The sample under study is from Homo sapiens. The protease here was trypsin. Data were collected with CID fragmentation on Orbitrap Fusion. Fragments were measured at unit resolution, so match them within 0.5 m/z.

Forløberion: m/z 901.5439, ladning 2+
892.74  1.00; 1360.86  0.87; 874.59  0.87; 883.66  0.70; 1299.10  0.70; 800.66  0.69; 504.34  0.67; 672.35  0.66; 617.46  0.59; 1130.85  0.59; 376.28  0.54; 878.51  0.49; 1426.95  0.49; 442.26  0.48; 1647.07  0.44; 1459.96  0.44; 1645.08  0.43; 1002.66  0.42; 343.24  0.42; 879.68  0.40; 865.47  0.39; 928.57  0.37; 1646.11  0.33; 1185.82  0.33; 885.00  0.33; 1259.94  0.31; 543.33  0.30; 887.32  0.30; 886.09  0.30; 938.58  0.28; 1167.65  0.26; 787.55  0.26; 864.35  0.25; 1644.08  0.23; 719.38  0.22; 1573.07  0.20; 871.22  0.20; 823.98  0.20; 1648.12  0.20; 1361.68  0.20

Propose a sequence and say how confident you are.
* [+229.1629]-LVTEQQSK[+42.0106]IQK[+229.1629] - 99%

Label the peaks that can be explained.
m/z 376.28: y1
m/z 504.34: y2
m/z 617.46: y3
m/z 787.55: y4
m/z 874.59: y5
m/z 1002.66: y6
m/z 1130.85: y7
m/z 1259.94: y8
m/z 1360.86: y9
m/z 1459.96: y10
m/z 343.24: b1
m/z 442.26: b2
m/z 543.33: b3
m/z 672.35: b4
m/z 800.66: b5
m/z 928.57: b6
m/z 1185.82: b8
m/z 1426.95: b10
m/z 1167.65: b8-H2O
m/z 892.74: precursor-H2O(2+)
m/z 1361.68: y9 M+1